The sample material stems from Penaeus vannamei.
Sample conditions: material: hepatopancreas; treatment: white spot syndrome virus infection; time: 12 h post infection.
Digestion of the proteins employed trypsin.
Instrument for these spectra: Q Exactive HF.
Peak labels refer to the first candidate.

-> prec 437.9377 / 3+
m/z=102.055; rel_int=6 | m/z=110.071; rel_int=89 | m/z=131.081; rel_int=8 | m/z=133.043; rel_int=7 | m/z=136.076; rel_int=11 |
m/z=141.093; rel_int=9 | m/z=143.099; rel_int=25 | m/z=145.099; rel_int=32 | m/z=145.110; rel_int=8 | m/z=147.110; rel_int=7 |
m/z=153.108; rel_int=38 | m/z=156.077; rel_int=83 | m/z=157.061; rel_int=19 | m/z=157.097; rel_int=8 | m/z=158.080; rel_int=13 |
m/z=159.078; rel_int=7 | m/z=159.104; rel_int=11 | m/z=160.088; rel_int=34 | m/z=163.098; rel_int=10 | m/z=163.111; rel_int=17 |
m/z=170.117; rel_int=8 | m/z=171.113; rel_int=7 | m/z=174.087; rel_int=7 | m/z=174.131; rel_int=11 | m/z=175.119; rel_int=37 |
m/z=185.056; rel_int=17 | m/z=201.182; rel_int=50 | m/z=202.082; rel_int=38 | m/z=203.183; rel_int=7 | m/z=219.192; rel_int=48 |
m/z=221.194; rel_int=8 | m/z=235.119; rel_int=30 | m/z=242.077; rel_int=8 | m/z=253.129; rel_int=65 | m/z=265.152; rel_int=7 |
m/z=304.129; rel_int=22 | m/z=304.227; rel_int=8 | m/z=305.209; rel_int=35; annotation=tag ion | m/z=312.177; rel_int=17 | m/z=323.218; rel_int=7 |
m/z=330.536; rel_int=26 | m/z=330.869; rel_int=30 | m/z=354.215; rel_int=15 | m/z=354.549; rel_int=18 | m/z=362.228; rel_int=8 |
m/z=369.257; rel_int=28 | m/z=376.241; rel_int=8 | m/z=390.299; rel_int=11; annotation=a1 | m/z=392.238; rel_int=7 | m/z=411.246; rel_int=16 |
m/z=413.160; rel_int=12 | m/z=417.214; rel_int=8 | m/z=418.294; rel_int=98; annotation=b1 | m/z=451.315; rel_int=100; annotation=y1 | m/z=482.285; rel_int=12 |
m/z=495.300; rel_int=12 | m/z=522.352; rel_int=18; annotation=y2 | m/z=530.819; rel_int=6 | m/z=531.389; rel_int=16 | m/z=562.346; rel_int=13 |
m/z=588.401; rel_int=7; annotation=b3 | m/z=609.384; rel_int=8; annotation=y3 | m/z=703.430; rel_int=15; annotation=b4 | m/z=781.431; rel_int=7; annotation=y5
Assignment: [iTRAQ8plex]-LIGDSAK[iTRAQ8plex]
Estimated confidence: near certain, 99%
Monoisotopic mass: 1310.8019 Da; Precursor error: -8.1 ppm; Intensity explained: 22%; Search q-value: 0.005; Order not fixed by the main ion series: none